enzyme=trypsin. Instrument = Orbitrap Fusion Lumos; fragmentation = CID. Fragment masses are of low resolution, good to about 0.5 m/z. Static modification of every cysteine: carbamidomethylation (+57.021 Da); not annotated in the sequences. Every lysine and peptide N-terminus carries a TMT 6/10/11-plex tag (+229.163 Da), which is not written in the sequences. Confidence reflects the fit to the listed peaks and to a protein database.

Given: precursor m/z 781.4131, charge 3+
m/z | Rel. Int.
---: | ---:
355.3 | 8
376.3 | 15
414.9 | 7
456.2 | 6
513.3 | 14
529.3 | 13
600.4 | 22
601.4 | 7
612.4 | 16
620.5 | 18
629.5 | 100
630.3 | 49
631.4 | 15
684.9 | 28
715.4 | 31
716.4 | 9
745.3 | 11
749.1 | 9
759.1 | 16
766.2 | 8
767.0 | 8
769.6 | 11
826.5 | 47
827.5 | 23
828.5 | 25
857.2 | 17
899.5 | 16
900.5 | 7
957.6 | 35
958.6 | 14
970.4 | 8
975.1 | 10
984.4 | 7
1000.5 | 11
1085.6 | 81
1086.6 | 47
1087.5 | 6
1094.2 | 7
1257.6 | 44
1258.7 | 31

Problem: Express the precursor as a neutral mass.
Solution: Computed: 2341.217 Da. Method: (m/z − 1.00728) × 3.

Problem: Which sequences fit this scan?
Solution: DLATPVMQPCTALDSHK, 99%

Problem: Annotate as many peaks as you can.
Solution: 376.3 y1 +K; 513.3 y2 +H; 600.4 y3 +S; 715.4 y4 +D; 828.5 y5 +L; 414.9 y5++; 899.5 y6 +A; 1000.5 y7 +T; 1257.6 y9 +PC; 629.5 y9++; 759.1 y11++ +MQ; 857.2 y13++ +PV; 529.3 b3 +DLA; 826.5 b6 +TPV; 957.6 b7 +M; 1085.6 b8 +Q; 984.4 b16++; 620.5 y9-H2O++; 612.4 b4-H2O; 749.1 b12-H2O++; 975.1 b16-H2O++; 601.4 y3 isotope; 716.4 y4 isotope; 827.5 b6 isotope; 900.5 y6 isotope; 958.6 b7 isotope; 1086.6 b8 isotope; 1258.7 y9 isotope

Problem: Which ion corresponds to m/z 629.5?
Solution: It is y9++ at m/z 629.5: the last 9 residues (PCTALDSHK), charge 2+.